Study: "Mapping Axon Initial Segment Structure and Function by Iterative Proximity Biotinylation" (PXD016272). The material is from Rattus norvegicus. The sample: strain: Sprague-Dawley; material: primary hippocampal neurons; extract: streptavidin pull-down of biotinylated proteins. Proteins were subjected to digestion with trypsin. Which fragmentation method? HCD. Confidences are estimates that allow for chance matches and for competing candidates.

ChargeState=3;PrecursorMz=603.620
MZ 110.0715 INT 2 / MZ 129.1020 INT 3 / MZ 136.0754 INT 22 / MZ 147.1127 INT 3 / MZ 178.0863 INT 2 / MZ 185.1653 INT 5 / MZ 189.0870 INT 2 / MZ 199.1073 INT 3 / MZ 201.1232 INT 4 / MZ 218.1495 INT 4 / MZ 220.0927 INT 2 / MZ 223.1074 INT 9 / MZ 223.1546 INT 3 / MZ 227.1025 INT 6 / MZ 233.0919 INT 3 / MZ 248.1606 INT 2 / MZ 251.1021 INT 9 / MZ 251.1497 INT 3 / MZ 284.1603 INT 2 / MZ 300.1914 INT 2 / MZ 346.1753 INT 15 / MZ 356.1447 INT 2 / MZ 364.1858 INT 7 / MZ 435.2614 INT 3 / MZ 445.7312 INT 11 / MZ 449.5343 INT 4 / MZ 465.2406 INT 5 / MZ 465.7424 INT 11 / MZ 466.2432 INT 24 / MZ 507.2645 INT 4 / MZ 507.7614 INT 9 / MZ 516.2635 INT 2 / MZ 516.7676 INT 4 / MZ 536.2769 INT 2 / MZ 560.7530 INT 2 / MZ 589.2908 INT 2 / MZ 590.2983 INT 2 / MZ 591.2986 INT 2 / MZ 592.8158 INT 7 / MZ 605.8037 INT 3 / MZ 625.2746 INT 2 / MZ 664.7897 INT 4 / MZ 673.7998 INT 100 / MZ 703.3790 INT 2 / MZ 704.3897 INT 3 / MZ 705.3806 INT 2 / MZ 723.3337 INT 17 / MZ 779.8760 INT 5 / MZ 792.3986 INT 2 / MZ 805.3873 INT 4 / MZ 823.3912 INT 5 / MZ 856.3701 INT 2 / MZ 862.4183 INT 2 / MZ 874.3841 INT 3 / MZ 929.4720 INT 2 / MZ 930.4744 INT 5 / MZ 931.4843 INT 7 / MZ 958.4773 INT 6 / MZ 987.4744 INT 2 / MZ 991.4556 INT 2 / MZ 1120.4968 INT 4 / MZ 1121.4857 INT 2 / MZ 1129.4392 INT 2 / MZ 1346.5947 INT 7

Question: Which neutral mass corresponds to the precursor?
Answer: Result 1807.838 Da; calc: (m/z − 1.00728) × 3.

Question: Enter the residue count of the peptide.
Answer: The peptide has 15 residues.

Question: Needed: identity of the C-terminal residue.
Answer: Lysine, i.e. K.

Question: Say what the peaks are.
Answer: 147.11 (y1+), 218.15 (y2+), 862.42 (y7+), 991.46 (y8+), 1120.50 (y9+), 560.75 (y9++), 625.27 (y10++), 1346.59 (y11+), 673.80 (y11++), 723.33 (y12++), 779.88 (y13++), 823.39 (y14++), 251.10 (b2+), 364.19 (b3+), 129.10 (y1-H2O+), 201.12 (y2-NH3+), 664.79 (y11-H2O++), 233.09 (b2-H2O+), 346.18 (b3-H2O+), 223.11 (a2+), 199.11 (int. PE-CO), 227.10 (int. PE), 300.19 (int. SLV), 356.14 (int. PEE), 136.08 (imm. Y)

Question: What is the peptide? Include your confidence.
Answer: YSLVPEEEEEKEEAK (confident, 99%)